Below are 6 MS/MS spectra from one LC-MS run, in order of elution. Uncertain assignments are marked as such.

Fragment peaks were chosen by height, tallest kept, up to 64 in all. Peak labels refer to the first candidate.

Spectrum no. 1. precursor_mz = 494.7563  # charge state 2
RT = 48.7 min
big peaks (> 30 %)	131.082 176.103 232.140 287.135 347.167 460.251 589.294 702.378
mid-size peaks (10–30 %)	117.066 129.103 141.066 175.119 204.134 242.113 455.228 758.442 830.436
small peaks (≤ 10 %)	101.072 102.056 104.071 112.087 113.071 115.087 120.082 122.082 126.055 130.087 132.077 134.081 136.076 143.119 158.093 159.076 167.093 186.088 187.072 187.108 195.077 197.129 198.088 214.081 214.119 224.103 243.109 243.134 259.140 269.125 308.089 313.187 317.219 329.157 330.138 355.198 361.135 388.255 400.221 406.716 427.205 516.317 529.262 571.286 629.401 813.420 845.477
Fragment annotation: nothing assigned
Putative IDs: no reliable match

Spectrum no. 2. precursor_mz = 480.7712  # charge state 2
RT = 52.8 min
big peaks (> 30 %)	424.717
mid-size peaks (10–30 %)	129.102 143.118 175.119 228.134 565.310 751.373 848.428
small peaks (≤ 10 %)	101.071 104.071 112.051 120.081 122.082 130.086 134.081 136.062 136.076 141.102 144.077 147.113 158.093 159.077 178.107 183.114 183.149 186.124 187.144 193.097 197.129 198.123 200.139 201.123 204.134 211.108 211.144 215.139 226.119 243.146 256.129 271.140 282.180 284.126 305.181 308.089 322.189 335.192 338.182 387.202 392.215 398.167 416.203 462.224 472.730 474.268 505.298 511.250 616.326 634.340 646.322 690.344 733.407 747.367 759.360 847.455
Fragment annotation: nothing assigned
Putative IDs: no peptide assigned

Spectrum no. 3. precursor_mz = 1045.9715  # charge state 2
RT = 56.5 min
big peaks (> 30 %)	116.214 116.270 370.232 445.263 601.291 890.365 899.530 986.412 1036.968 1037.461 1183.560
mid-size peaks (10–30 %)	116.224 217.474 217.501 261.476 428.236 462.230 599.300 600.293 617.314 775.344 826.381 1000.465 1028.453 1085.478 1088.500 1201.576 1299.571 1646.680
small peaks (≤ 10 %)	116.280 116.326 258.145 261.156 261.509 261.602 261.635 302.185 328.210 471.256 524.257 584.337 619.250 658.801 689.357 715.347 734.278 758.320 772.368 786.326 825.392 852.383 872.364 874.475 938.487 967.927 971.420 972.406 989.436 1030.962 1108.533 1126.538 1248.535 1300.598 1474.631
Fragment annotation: nothing assigned
Putative IDs: unidentified

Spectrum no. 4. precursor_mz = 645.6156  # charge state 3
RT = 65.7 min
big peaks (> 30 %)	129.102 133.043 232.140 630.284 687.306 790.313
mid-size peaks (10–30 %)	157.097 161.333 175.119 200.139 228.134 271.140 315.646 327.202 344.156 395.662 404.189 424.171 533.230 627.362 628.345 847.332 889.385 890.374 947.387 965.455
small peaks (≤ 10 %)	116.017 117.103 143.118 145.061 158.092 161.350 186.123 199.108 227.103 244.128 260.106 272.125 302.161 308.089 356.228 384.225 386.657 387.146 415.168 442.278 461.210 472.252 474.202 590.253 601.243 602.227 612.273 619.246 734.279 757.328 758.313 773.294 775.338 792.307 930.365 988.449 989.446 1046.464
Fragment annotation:
175.119  y1
232.140  y2
404.189  y4
533.230  y5
630.284  y6
315.646  y6++
790.313  y7
395.662  y7++
889.385  y8
988.449  y9
157.097  b2
244.128  b3
775.338  b8
947.387  b9
1046.464  b10
158.092  y1-NH3
612.273  y6-H2O
773.294  y7-NH3
386.657  y7-H2O++
387.146  y7-NH3++
757.328  b8-H2O
758.313  b8-NH3
930.365  b9-NH3
129.102  a2
145.061  int. SG
199.108  int. PE-CO
200.139  int. NI-CO
227.103  int. PE
228.134  int. NI
260.106  int. VC[Carbamidomethyl]
272.125  int. D[Carbamidomethyl]V
133.043  immonium C(cam)
Putative IDs:
1. GVSGSC[Carbamidomethyl]NID[Carbamidomethyl]VVC[Carbamidomethyl]PEGDGR: 0.90
Mods: carbamidomethylation on C6, carbamidomethylation on D9 and carbamidomethylation on C12
Elemental formula: C75H123N25O31S2

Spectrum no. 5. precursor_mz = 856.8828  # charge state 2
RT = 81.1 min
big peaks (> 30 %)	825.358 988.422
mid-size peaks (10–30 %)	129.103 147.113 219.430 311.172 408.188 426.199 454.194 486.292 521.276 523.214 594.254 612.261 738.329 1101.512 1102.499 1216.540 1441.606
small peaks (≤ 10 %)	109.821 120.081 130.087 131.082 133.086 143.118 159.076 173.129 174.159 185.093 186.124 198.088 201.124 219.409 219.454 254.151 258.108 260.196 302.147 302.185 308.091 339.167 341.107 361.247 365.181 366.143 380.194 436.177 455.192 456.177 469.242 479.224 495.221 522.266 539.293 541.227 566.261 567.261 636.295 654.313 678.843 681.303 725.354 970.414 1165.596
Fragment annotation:
147.113  y1
260.196  y2
361.247  y3
521.276  y4
681.303  y5
738.329  y6
825.358  y7
988.422  y8
1101.512  y9
1216.540  y10
1441.606  y13
159.076  b2
426.199  b5
612.261  b7
725.354  b8
129.103  y1-H2O
130.087  y1-NH3
970.414  y8-H2O
254.151  b3-H2O
408.188  b5-H2O
479.224  b6-H2O
594.254  b7-H2O
131.082  a2
173.129  int. SL-CO
201.124  int. SL
339.167  int. LN[Ammonia-loss]GA
341.107  int. N[Ammonia-loss]GAD
Putative IDs:
1. ASLN[Ammonia-loss]GADIYSGC[Carbamidomethyl]C[Carbamidomethyl]TLK: 0.75

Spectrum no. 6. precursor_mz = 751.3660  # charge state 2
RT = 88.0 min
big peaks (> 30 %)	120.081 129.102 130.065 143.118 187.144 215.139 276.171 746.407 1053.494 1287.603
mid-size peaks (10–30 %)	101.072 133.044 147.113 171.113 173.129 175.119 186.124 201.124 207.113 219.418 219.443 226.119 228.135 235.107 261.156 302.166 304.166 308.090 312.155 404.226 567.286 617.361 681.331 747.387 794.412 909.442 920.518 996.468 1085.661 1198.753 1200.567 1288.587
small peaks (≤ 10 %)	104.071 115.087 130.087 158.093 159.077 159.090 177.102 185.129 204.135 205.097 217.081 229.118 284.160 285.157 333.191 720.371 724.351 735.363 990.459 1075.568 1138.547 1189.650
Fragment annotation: nothing assigned
Putative IDs: no confident match

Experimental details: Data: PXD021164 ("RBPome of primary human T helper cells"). The analysed material came from Homo sapiens. Recorded for this sample: material: CD4+ T helper cells (TH0 culture); treatment: UV crosslinking; extract: oligo-dT RNA interactome capture eluate, RNase treated. The enzyme used for digestion was trypsin. Fragmentation was carried out by HCD, with Q Exactive HF as the instrument.